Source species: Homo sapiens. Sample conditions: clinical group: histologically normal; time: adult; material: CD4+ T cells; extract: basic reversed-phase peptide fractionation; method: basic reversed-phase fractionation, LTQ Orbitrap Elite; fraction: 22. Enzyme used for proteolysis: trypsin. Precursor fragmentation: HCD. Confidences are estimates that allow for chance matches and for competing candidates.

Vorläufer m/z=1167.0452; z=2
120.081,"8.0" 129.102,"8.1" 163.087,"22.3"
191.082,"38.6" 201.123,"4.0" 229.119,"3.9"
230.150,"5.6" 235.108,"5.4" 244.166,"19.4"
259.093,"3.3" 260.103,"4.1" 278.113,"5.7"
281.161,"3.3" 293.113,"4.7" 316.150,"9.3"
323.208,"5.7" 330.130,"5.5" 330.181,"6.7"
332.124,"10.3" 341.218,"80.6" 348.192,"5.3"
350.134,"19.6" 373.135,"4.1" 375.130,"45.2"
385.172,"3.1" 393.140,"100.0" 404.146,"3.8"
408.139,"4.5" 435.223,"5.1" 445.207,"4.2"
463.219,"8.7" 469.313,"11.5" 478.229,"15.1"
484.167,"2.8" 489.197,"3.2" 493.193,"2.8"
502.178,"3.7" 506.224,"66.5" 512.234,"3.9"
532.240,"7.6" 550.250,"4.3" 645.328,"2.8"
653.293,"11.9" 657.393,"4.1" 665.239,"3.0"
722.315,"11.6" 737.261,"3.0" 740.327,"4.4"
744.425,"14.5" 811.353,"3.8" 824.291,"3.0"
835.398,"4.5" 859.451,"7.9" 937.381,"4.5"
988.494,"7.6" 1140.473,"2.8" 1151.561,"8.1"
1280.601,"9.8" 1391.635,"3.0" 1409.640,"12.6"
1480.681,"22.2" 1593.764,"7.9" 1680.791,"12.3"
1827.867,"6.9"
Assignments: 120.081 (imm(F)); 129.102 (y1-H2O); 163.087 (a1); 191.082 (b1); 201.123 (int SL); 229.119 (int DL); 230.150 (int TK); 235.108 (int FS); 244.166 (y2); 259.093 (int EE); 260.103 (b2-H2O); 278.113 (b2); 293.113 (int EY); 316.150 (int SDL); 323.208 (y3-H2O); 330.130 (int AEE); 330.181 (int LFS-H2O); 341.218 (y3); 348.192 (int LFS); 375.130 (b3-H2O); 393.140 (b3); 408.139 (int YED); 463.219 (int SDLF); 469.313 (y4); 478.229 (a4); 493.193 (int AEEY); 506.224 (b4); 653.293 (b5); 657.393 (y6); 722.315 (b6-H2O); 740.327 (b6); 744.425 (y7); 835.398 (b7-H2O); 859.451 (y8); 988.494 (y9); 1151.561 (y10); 1280.601 (y11); 1391.635 (y12-H2O); 1409.640 (y12); 1480.681 (y13); 1593.764 (y14); 1680.791 (y15); 1827.867 (y16)
Call: [+43.0058]-FSDLFSLAEEYEDSSTKPPK (confidence 0.99)
Modifications: carbamylation on the N-terminus; Formula: C104H153N23O38; Monoisotopic mass: 2332.0747 Da; Intensity explained: 86%; Organism: Homo sapiens; Stretches of unproven order: S15-T16, P19-K20